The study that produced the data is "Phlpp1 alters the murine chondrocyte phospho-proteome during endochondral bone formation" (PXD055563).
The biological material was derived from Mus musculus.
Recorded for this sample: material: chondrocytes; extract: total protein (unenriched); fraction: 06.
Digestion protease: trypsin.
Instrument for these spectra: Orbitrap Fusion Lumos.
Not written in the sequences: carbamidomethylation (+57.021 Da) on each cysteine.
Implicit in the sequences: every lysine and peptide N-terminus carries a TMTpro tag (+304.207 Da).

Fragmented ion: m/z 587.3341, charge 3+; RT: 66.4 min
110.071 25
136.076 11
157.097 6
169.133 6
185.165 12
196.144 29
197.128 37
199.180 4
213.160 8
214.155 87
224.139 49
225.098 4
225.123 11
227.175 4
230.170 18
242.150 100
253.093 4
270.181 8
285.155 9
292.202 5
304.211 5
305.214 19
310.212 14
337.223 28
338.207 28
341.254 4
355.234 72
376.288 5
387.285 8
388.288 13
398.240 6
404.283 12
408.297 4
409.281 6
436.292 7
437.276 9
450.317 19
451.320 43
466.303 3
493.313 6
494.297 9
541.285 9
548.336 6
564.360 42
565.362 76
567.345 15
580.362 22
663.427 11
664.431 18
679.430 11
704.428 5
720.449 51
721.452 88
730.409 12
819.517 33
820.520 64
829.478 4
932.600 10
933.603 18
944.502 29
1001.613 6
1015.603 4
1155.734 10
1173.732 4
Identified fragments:
451.320,y1 +K
580.362,y2 +E
679.430,y3 +V
404.283,b1 +V
567.345,b2 +Y
730.409,b3 +Y
829.478,b4 +V
944.502,b5 +D
541.285,b6^2+ +H
376.288,a1
110.071,imm(H)
136.076,imm(Y)
305.214,intact tag
Possible sequences: {"VYYVDHVEK": "confident"}
Calculated mass: 1758.9802 Da
Share of listed intensity explained: 17%
Protein: E3 ubiquitin-protein ligase Itchy (Itch, Q8C863)
Protein positions: 303-311